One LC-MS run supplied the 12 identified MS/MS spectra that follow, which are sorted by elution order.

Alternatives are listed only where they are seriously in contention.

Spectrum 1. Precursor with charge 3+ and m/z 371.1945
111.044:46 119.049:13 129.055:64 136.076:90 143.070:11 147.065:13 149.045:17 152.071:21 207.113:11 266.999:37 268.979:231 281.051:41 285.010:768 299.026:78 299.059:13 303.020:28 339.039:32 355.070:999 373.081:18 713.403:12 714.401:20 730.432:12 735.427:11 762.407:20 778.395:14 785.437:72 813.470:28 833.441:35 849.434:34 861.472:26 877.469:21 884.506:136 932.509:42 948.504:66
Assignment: YAM[+15.9949]TRAQRV
Assignment confidence: 0.90
Mass error: +1.1 ppm; Cleavages seen: 3 of 8; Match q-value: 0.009; Measured neutral mass: 1110.562 Da
Matched peaks:
111.044 46 n/a
119.049 13 n/a
129.055 64 n/a
136.076 90 Y immonium
143.070 11 n/a
147.065 13 n/a
149.045 17 n/a
152.071 21 n/a
207.113 11 a2
266.999 37 n/a
268.979 231 n/a
281.051 41 n/a
285.010 768 n/a
299.026 78 n/a
299.059 13 n/a
303.020 28 n/a
339.039 32 n/a
355.070 999 n/a
373.081 18 n/a
713.403 12 y6-NH3
714.401 20 n/a
730.432 12 y6
735.427 11 n/a
762.407 20 n/a
778.395 14 n/a
785.437 72 n/a
813.470 28 y7-CH4SO
833.441 35 n/a
849.434 34 n/a
861.472 26 n/a
877.469 21 y7
884.506 136 y8-CH4SO
932.509 42 n/a
948.504 66 y8

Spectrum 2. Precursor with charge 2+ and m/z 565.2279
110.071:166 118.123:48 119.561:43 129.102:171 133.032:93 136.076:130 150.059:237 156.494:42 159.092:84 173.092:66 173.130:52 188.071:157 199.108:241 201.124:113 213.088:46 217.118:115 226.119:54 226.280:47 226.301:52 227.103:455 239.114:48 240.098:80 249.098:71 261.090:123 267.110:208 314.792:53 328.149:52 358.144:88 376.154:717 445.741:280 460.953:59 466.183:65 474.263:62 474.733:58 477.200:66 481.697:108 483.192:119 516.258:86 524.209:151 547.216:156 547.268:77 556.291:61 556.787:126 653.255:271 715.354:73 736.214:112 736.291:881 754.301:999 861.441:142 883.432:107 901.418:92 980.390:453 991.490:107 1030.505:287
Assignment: HEQEETPEM
Assignment confidence: 0.99
Mass error: +1.7 ppm; Cleavages seen: 5 of 8; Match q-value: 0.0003; Measured neutral mass: 1128.441 Da
Matched peaks:
110.071 166 H immonium
118.123 48 n/a
119.561 43 n/a
129.102 171 n/a
133.032 93 n/a
136.076 130 n/a
150.059 237 y1
156.494 42 n/a
159.092 84 n/a
173.092 66 n/a
173.130 52 n/a
188.071 157 n/a
199.108 241 int(TP)
201.124 113 n/a
213.088 46 n/a
217.118 115 n/a
226.119 54 n/a
226.280 47 n/a
226.301 52 n/a
227.103 455 int(PE)
239.114 48 a2
240.098 80 n/a
249.098 71 b2-H2O
261.090 123 y2-H2O
267.110 208 b2
314.792 53 n/a
328.149 52 int(ETP)
358.144 88 y3-H2O
376.154 717 y3
445.741 280 n/a
460.953 59 n/a
466.183 65 n/a
474.263 62 n/a
474.733 58 n/a
477.200 66 y4
481.697 108 b8-H2O++
483.192 119 n/a
516.258 86 n/a
524.209 151 b4
547.216 156 n/a
547.268 77 n/a
556.291 61 n/a
556.787 126 n/a
653.255 271 b5
715.354 73 n/a
736.214 112 n/a
736.291 881 b6-H2O
754.301 999 b6
861.441 142 n/a
883.432 107 n/a
901.418 92 n/a
980.390 453 b8
991.490 107 n/a
1030.505 287 n/a

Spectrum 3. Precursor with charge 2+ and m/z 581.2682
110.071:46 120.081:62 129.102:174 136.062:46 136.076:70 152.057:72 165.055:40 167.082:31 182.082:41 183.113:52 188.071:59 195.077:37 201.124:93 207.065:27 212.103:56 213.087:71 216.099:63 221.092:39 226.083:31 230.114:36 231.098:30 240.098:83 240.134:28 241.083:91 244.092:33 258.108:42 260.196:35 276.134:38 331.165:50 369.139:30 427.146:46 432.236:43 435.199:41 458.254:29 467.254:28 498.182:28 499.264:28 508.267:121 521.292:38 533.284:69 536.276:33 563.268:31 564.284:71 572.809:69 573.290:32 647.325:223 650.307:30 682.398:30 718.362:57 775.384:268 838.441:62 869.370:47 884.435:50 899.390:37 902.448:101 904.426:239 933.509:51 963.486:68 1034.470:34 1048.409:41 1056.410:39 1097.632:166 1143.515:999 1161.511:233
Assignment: QEEGANTRAW
Assignment confidence: 0.99
Mass error: +0.7 ppm; Cleavages seen: 7 of 9; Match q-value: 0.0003; Measured neutral mass: 1160.522 Da
Matched peaks:
110.071 46 n/a
120.081 62 n/a
129.102 174 n/a
136.062 46 n/a
136.076 70 n/a
152.057 72 n/a
165.055 40 n/a
167.082 31 n/a
182.082 41 n/a
183.113 52 n/a
188.071 59 n/a
195.077 37 n/a
201.124 93 n/a
207.065 27 n/a
212.103 56 n/a
213.087 71 n/a
216.099 63 n/a
221.092 39 n/a
226.083 31 n/a
230.114 36 a2
231.098 30 n/a
240.098 83 b2-H2O
240.134 28 n/a
241.083 91 b2-NH3
244.092 33 n/a
258.108 42 b2
260.196 35 n/a
276.134 38 y2
331.165 50 n/a
369.139 30 b3-H2O
427.146 46 b4-NH3
432.236 43 y3
435.199 41 n/a
458.254 29 n/a
467.254 28 n/a
498.182 28 b5-NH3
499.264 28 n/a
508.267 121 n/a
521.292 38 n/a
533.284 69 y4
536.276 33 n/a
563.268 31 n/a
564.284 71 n/a
572.809 69 n/a
573.290 32 n/a
647.325 223 y5
650.307 30 n/a
682.398 30 n/a
718.362 57 y6
775.384 268 y7
838.441 62 n/a
869.370 47 b8-NH3
884.435 50 n/a
899.390 37 n/a
902.448 101 n/a
904.426 239 y8
933.509 51 n/a
963.486 68 n/a
1034.470 34 n/a
1048.409 41 n/a
1056.410 39 n/a
1097.632 166 n/a
1143.515 999 n/a
1161.511 233 n/a

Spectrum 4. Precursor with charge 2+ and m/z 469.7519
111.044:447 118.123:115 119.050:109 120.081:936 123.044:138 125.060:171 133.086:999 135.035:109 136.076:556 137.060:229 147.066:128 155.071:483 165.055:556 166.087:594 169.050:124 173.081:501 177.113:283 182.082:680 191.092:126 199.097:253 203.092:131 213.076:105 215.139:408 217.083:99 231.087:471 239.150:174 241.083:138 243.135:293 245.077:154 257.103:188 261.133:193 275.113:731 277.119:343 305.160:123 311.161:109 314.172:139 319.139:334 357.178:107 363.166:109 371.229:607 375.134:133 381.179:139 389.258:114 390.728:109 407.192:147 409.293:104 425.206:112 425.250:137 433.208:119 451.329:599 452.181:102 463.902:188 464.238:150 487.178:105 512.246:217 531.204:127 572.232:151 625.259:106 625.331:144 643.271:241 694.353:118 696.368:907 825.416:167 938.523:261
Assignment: LEALSSRY
Assignment confidence: 0.99
Mass error: +2.5 ppm; Cleavages seen: 5 of 7; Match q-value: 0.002; Measured neutral mass: 937.489 Da
Matched peaks:
111.044 447 n/a
118.123 115 n/a
119.050 109 n/a
120.081 936 n/a
123.044 138 n/a
125.060 171 n/a
133.086 999 n/a
135.035 109 n/a
136.076 556 Y immonium
137.060 229 n/a
147.066 128 n/a
155.071 483 n/a
165.055 556 n/a
166.087 594 n/a
169.050 124 n/a
173.081 501 n/a
177.113 283 n/a
182.082 680 y1
191.092 126 n/a
199.097 253 n/a
203.092 131 n/a
213.076 105 n/a
215.139 408 a2
217.083 99 n/a
231.087 471 n/a
239.150 174 n/a
241.083 138 n/a
243.135 293 b2
245.077 154 n/a
257.103 188 n/a
261.133 193 n/a
275.113 731 n/a
277.119 343 n/a
305.160 123 n/a
311.161 109 n/a
314.172 139 b3
319.139 334 n/a
357.178 107 n/a
363.166 109 n/a
371.229 607 n/a
375.134 133 n/a
381.179 139 n/a
389.258 114 n/a
390.728 109 n/a
407.192 147 n/a
409.293 104 n/a
425.206 112 n/a
425.250 137 n/a
433.208 119 n/a
451.329 599 n/a
452.181 102 n/a
463.902 188 n/a
464.238 150 n/a
487.178 105 n/a
512.246 217 y4
531.204 127 n/a
572.232 151 n/a
625.259 106 n/a
625.331 144 y5
643.271 241 n/a
694.353 118 n/a
696.368 907 y6
825.416 167 y7
938.523 261 n/a

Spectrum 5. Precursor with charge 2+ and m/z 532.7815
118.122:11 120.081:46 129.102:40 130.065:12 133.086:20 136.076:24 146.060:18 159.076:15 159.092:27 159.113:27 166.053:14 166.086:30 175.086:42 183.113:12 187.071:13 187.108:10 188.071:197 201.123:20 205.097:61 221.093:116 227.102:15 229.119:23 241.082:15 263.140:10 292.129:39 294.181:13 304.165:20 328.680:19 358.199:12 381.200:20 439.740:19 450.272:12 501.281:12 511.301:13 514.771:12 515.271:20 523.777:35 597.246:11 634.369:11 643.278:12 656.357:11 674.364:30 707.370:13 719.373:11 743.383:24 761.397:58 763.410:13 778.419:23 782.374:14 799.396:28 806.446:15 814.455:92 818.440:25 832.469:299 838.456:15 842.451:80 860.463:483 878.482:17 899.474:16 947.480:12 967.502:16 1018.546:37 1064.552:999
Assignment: PERKYSVW
Assignment confidence: 0.99
Mass error: +3.2 ppm; Cleavages seen: 6 of 7; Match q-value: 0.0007; Measured neutral mass: 1063.548 Da
Matched peaks:
118.122 11 n/a
120.081 46 n/a
129.102 40 n/a
130.065 12 n/a
133.086 20 n/a
136.076 24 Y immonium
146.060 18 n/a
159.076 15 n/a
159.092 27 W immonium
159.113 27 n/a
166.053 14 n/a
166.086 30 n/a
175.086 42 n/a
183.113 12 n/a
187.071 13 n/a
187.108 10 n/a
188.071 197 n/a
201.123 20 n/a
205.097 61 y1
221.093 116 n/a
227.102 15 b2
229.119 23 n/a
241.082 15 n/a
263.140 10 n/a
292.129 39 n/a
294.181 13 n/a
304.165 20 y2
328.680 19 b5-H2O++
358.199 12 n/a
381.200 20 b6++
439.740 19 n/a
450.272 12 n/a
501.281 12 n/a
511.301 13 b4
514.771 12 n/a
515.271 20 n/a
523.777 35 precursor-H2O++
597.246 11 n/a
634.369 11 n/a
643.278 12 n/a
656.357 11 b5-H2O
674.364 30 b5
707.370 13 n/a
719.373 11 n/a
743.383 24 b6-H2O
761.397 58 b6
763.410 13 n/a
778.419 23 n/a
782.374 14 n/a
799.396 28 n/a
806.446 15 n/a
814.455 92 n/a
818.440 25 n/a
832.469 299 a7
838.456 15 y6
842.451 80 b7-H2O
860.463 483 b7
878.482 17 n/a
899.474 16 n/a
947.480 12 n/a
967.502 16 y7
1018.546 37 n/a
1064.552 999 precursor

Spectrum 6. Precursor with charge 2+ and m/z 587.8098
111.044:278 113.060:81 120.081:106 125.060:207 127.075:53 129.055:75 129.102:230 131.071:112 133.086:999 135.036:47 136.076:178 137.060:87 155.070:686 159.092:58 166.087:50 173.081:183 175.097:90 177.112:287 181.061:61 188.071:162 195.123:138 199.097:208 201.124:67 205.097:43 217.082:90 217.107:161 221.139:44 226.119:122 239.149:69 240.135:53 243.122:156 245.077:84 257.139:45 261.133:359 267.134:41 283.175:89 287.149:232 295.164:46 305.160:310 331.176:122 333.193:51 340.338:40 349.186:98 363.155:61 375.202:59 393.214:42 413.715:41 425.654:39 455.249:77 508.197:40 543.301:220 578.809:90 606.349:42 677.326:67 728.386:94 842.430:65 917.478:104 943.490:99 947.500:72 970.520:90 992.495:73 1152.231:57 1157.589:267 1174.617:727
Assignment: KELEDLNKW
Assignment confidence: 0.90
Mass error: +1.8 ppm; Cleavages seen: 4 of 8; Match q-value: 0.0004; Measured neutral mass: 1173.605 Da
Matched peaks:
111.044 278 n/a
113.060 81 n/a
120.081 106 n/a
125.060 207 n/a
127.075 53 n/a
129.055 75 n/a
129.102 230 n/a
131.071 112 n/a
133.086 999 n/a
135.036 47 n/a
136.076 178 n/a
137.060 87 n/a
155.070 686 n/a
159.092 58 W immonium
166.087 50 n/a
173.081 183 n/a
175.097 90 n/a
177.112 287 n/a
181.061 61 n/a
188.071 162 n/a
195.123 138 n/a
199.097 208 n/a
201.124 67 n/a
205.097 43 y1
217.082 90 n/a
217.107 161 n/a
221.139 44 n/a
226.119 122 n/a
239.149 69 n/a
240.135 53 b2-H2O
243.122 156 n/a
245.077 84 n/a
257.139 45 n/a
261.133 359 n/a
267.134 41 n/a
283.175 89 n/a
287.149 232 n/a
295.164 46 n/a
305.160 310 n/a
331.176 122 n/a
333.193 51 y2
340.338 40 n/a
349.186 98 n/a
363.155 61 n/a
375.202 59 n/a
393.214 42 n/a
413.715 41 n/a
425.654 39 n/a
455.249 77 n/a
508.197 40 n/a
543.301 220 n/a
578.809 90 precursor-H2O++
606.349 42 n/a
677.326 67 n/a
728.386 94 b6
842.430 65 b7
917.478 104 y7
943.490 99 n/a
947.500 72 n/a
970.520 90 b8
992.495 73 n/a
1152.231 57 n/a
1157.589 267 n/a
1174.617 727 precursor

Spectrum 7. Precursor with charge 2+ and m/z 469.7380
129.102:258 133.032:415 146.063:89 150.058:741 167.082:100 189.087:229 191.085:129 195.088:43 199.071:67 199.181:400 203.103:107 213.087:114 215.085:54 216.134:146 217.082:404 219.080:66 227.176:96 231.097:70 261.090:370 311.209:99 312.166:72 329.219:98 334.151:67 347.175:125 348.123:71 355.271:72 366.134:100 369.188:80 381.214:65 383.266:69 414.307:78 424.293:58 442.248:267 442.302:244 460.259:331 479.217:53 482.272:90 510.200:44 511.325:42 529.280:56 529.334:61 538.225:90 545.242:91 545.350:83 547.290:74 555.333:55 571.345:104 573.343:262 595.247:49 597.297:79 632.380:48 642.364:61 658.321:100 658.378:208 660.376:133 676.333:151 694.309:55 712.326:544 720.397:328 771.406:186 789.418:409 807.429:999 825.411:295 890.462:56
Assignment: MSKLISEM
Assignment confidence: 0.99
Mass error: +0.2 ppm; Cleavages seen: 7 of 7; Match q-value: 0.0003; Measured neutral mass: 937.461 Da
Matched peaks:
129.102 258 n/a
133.032 415 n/a
146.063 89 n/a
150.058 741 y1
167.082 100 n/a
189.087 229 int(SE-CO)
191.085 129 a2
195.088 43 n/a
199.071 67 int(SE-H2O)
199.181 400 int(LI-CO)
203.103 107 n/a
213.087 114 n/a
215.085 54 n/a
216.134 146 int(SK)
217.082 404 int(SE)
219.080 66 b2
227.176 96 int(LI)
231.097 70 n/a
261.090 370 y2-H2O
311.209 99 int(SKL-H2O)
312.166 72 n/a
329.219 98 int(SKL)
334.151 67 n/a
347.175 125 b3
348.123 71 y3-H2O
355.271 72 int(KLI)
366.134 100 y3
369.188 80 n/a
381.214 65 n/a
383.266 69 n/a
414.307 78 n/a
424.293 58 n/a
442.248 267 b4-H2O
442.302 244 int(SKLI)
460.259 331 b4
479.217 53 y4
482.272 90 n/a
510.200 44 n/a
511.325 42 n/a
529.280 56 n/a
529.334 61 n/a
538.225 90 n/a
545.242 91 n/a
545.350 83 a5
547.290 74 n/a
555.333 55 b5-H2O
571.345 104 n/a
573.343 262 b5
595.247 49 n/a
597.297 79 n/a
632.380 48 a6
642.364 61 b6-H2O
658.321 100 n/a
658.378 208 n/a
660.376 133 b6
676.333 151 n/a
694.309 55 n/a
712.326 544 n/a
720.397 328 y6
771.406 186 b7-H2O
789.418 409 b7
807.429 999 y7
825.411 295 n/a
890.462 56 n/a

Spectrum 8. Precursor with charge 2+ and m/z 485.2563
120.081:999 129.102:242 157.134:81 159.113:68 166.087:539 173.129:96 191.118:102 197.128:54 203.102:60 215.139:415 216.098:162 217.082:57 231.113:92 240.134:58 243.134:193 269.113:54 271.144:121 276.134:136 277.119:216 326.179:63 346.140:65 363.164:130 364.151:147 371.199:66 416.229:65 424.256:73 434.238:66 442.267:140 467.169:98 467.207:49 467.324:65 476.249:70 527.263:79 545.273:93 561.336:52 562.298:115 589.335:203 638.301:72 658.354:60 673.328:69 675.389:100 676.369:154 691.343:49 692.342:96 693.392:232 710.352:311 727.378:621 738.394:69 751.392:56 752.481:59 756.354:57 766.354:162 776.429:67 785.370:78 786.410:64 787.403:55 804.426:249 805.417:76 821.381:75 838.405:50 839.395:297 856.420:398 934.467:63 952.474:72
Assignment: LEKAFSQF
Assignment confidence: 0.99
Mass error: +1.4 ppm; Cleavages seen: 6 of 7; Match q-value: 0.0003; Measured neutral mass: 968.498 Da
Matched peaks:
120.081 999 F immonium
129.102 242 n/a
157.134 81 n/a
159.113 68 n/a
166.087 539 y1
173.129 96 n/a
191.118 102 n/a
197.128 54 n/a
203.102 60 n/a
215.139 415 a2
216.098 162 int(SQ)
217.082 57 n/a
231.113 92 n/a
240.134 58 n/a
243.134 193 b2
269.113 54 n/a
271.144 121 n/a
276.134 136 y2-H2O
277.119 216 y2-NH3
326.179 63 n/a
346.140 65 n/a
363.164 130 y3-H2O
364.151 147 y3-NH3
371.199 66 n/a
416.229 65 n/a
424.256 73 b4-H2O
434.238 66 int(KAFS)
442.267 140 b4
467.169 98 n/a
467.207 49 n/a
467.324 65 n/a
476.249 70 precursor-H2O++
527.263 79 n/a
545.273 93 n/a
561.336 52 a5
562.298 115 n/a
589.335 203 b5
638.301 72 n/a
658.354 60 b6-H2O
673.328 69 n/a
675.389 100 n/a
676.369 154 b6
691.343 49 n/a
692.342 96 n/a
693.392 232 n/a
710.352 311 y6-NH3
727.378 621 y6
738.394 69 n/a
751.392 56 n/a
752.481 59 n/a
756.354 57 n/a
766.354 162 n/a
776.429 67 a7
785.370 78 n/a
786.410 64 b7-H2O
787.403 55 b7-NH3
804.426 249 b7
805.417 76 n/a
821.381 75 n/a
838.405 50 y7-H2O
839.395 297 y7-NH3
856.420 398 y7
934.467 63 n/a
952.474 72 n/a

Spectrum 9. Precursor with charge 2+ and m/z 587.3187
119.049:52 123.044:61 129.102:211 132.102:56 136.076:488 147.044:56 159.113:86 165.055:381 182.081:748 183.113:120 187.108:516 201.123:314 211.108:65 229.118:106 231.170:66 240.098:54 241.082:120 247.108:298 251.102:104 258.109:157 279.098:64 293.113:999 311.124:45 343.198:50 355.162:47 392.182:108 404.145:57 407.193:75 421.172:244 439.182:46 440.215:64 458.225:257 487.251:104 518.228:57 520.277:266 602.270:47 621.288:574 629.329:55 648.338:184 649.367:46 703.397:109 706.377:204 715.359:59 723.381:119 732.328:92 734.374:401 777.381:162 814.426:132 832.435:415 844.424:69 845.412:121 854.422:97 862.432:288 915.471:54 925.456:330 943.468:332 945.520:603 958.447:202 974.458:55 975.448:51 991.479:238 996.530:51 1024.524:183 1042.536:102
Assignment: EVIENRMAVL
Assignment confidence: 0.99
Mass error: +0.4 ppm; Cleavages seen: 5 of 9; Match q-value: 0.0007; Measured neutral mass: 1172.623 Da
Matched peaks:
119.049 52 n/a
123.044 61 n/a
129.102 211 n/a
132.102 56 y1
136.076 488 n/a
147.044 56 n/a
159.113 86 n/a
165.055 381 n/a
182.081 748 n/a
183.113 120 n/a
187.108 516 n/a
201.123 314 a2
211.108 65 b2-H2O
229.118 106 b2
231.170 66 y2
240.098 54 n/a
241.082 120 n/a
247.108 298 n/a
251.102 104 n/a
258.109 157 n/a
279.098 64 n/a
293.113 999 n/a
311.124 45 n/a
343.198 50 n/a
355.162 47 n/a
392.182 108 n/a
404.145 57 n/a
407.193 75 n/a
421.172 244 n/a
439.182 46 n/a
440.215 64 n/a
458.225 257 n/a
487.251 104 n/a
518.228 57 n/a
520.277 266 n/a
602.270 47 n/a
621.288 574 n/a
629.329 55 n/a
648.338 184 n/a
649.367 46 n/a
703.397 109 y6
706.377 204 n/a
715.359 59 n/a
723.381 119 b6-H2O
732.328 92 n/a
734.374 401 n/a
777.381 162 n/a
814.426 132 y7-H2O
832.435 415 y7
844.424 69 n/a
845.412 121 n/a
854.422 97 b7-H2O
862.432 288 n/a
915.471 54 a8
925.456 330 b8-H2O
943.468 332 b8
945.520 603 y8
958.447 202 n/a
974.458 55 n/a
975.448 51 n/a
991.479 238 n/a
996.530 51 n/a
1024.524 183 b9-H2O
1042.536 102 b9
Further peaks fit a co-eluting peptide: DVKDYIQEY (2+), giving y1 182.081 | y2 311.124 | b3 343.198 | y3 439.182 | b4 458.225 | b5 621.288 | b6 734.374 | b7 862.432 | y7 958.447 | b8 991.479

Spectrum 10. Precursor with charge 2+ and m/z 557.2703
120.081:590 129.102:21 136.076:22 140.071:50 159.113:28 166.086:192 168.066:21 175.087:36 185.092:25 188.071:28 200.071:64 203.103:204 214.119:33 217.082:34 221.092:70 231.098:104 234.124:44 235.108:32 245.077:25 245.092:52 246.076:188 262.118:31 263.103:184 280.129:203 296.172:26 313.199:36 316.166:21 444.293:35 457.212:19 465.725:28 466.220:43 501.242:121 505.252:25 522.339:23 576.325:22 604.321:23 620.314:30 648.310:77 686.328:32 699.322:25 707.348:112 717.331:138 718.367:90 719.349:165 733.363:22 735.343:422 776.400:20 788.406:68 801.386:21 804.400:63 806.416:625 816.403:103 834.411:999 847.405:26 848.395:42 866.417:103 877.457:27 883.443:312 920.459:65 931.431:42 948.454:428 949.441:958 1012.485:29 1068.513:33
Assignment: TENRFSVNF
Assignment confidence: 0.99
Mass error: +0.9 ppm; Cleavages seen: 7 of 8; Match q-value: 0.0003; Measured neutral mass: 1112.526 Da
Matched peaks:
120.081 590 F immonium
129.102 21 n/a
136.076 22 n/a
140.071 50 n/a
159.113 28 n/a
166.086 192 y1
168.066 21 n/a
175.087 36 n/a
185.092 25 n/a
188.071 28 n/a
200.071 64 n/a
203.103 204 a2
214.119 33 int(VN)
217.082 34 n/a
221.092 70 n/a
231.098 104 b2
234.124 44 n/a
235.108 32 int(FS)
245.077 25 n/a
245.092 52 n/a
246.076 188 n/a
262.118 31 y2-H2O
263.103 184 y2-NH3
280.129 203 y2
296.172 26 n/a
313.199 36 n/a
316.166 21 n/a
444.293 35 n/a
457.212 19 n/a
465.725 28 b8-H2O++
466.220 43 b8-NH3++
501.242 121 b4
505.252 25 int(NRFS)
522.339 23 n/a
576.325 22 n/a
604.321 23 n/a
620.314 30 a5
648.310 77 b5
686.328 32 n/a
699.322 25 n/a
707.348 112 a6
717.331 138 b6-H2O
718.367 90 n/a
719.349 165 n/a
733.363 22 n/a
735.343 422 b6
776.400 20 n/a
788.406 68 n/a
801.386 21 n/a
804.400 63 n/a
806.416 625 a7
816.403 103 b7-H2O
834.411 999 b7
847.405 26 n/a
848.395 42 n/a
866.417 103 y7-NH3
877.457 27 n/a
883.443 312 y7
920.459 65 a8
931.431 42 b8-NH3
948.454 428 b8
949.441 958 n/a
1012.485 29 y8
1068.513 33 n/a

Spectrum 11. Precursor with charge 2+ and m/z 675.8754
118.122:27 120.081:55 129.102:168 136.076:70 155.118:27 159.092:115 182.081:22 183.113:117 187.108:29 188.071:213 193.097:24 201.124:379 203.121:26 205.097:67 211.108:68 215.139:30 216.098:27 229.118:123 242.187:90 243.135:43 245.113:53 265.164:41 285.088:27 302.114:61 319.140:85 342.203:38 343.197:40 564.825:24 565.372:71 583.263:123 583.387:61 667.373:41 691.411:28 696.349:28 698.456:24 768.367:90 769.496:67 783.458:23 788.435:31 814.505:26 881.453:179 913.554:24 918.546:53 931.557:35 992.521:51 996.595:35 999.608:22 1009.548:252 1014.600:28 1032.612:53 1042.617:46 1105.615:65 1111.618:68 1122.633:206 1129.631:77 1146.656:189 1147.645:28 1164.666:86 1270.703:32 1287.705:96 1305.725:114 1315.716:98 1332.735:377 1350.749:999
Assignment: EVIKLKGYTNW
Assignment confidence: 0.99
Mass error: +1.4 ppm; Cleavages seen: 7 of 10; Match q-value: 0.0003; Measured neutral mass: 1349.736 Da
Matched peaks:
118.122 27 n/a
120.081 55 n/a
129.102 168 n/a
136.076 70 Y immonium
155.118 27 n/a
159.092 115 W immonium
182.081 22 n/a
183.113 117 n/a
187.108 29 n/a
188.071 213 n/a
193.097 24 n/a
201.124 379 a2
203.121 26 n/a
205.097 67 y1
211.108 68 b2-H2O
215.139 30 n/a
216.098 27 int(TN)
229.118 123 b2
242.187 90 int(IK)
243.135 43 n/a
245.113 53 n/a
265.164 41 n/a
285.088 27 n/a
302.114 61 y2-NH3
319.140 85 y2
342.203 38 b3
343.197 40 n/a
564.825 24 b10-H2O++
565.372 71 b5-H2O
583.263 123 n/a
583.387 61 b5
667.373 41 n/a
691.411 28 n/a
696.349 28 n/a
698.456 24 n/a
768.367 90 y6
769.496 67 n/a
783.458 23 n/a
788.435 31 n/a
814.505 26 n/a
881.453 179 y7
913.554 24 b8-H2O
918.546 53 n/a
931.557 35 b8
992.521 51 y8-NH3
996.595 35 n/a
999.608 22 n/a
1009.548 252 y8
1014.600 28 b9-H2O
1032.612 53 b9
1042.617 46 n/a
1105.615 65 y9-NH3
1111.618 68 n/a
1122.633 206 y9
1129.631 77 b10-NH3
1146.656 189 b10
1147.645 28 n/a
1164.666 86 n/a
1270.703 32 n/a
1287.705 96 n/a
1305.725 114 n/a
1315.716 98 n/a
1332.735 377 n/a
1350.749 999 precursor

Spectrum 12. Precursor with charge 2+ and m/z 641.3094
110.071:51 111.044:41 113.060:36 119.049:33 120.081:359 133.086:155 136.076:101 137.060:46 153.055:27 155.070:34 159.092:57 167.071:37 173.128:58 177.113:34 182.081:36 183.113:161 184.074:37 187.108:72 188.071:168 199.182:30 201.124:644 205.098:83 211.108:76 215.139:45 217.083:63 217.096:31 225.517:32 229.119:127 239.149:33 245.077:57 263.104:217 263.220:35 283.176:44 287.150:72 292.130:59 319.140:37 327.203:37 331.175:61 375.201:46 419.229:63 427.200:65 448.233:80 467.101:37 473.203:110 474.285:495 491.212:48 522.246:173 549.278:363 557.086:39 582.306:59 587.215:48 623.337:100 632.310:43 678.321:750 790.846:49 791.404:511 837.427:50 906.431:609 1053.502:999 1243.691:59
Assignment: EVFDIETRSW
Assignment confidence: 0.99
Mass error: +0.4 ppm; Cleavages seen: 8 of 9; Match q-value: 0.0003; Measured neutral mass: 1280.604 Da
Matched peaks:
110.071 51 n/a
111.044 41 n/a
113.060 36 n/a
119.049 33 n/a
120.081 359 F immonium
133.086 155 n/a
136.076 101 n/a
137.060 46 n/a
153.055 27 n/a
155.070 34 n/a
159.092 57 W immonium
167.071 37 n/a
173.128 58 n/a
177.113 34 n/a
182.081 36 n/a
183.113 161 n/a
184.074 37 n/a
187.108 72 n/a
188.071 168 n/a
199.182 30 n/a
201.124 644 a2
205.098 83 y1
211.108 76 b2-H2O
215.139 45 n/a
217.083 63 n/a
217.096 31 n/a
225.517 32 n/a
229.119 127 b2
239.149 33 n/a
245.077 57 n/a
263.104 217 int(FD)
263.220 35 n/a
283.176 44 n/a
287.150 72 n/a
292.130 59 y2
319.140 37 n/a
327.203 37 n/a
331.175 61 n/a
375.201 46 n/a
419.229 63 n/a
427.200 65 n/a
448.233 80 y3
467.101 37 n/a
473.203 110 b4-H2O
474.285 495 n/a
491.212 48 b4
522.246 173 n/a
549.278 363 y4
557.086 39 n/a
582.306 59 n/a
587.215 48 n/a
623.337 100 n/a
632.310 43 precursor-H2O++
678.321 750 y5
790.846 49 n/a
791.404 511 y6
837.427 50 n/a
906.431 609 y7
1053.502 999 y8
1243.691 59 n/a

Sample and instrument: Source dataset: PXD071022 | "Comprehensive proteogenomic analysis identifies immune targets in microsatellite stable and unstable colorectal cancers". Sample from Homo sapiens. Sample conditions: material: primary tumor tissue (large intestine); clinical group: colorectal adenocarcinoma; extract: HLA class I peptides (W6/32 immunoprecipitation). No protease digestion was performed before the peptides were measured. Measurements were performed with Orbitrap Ascend as the instrument.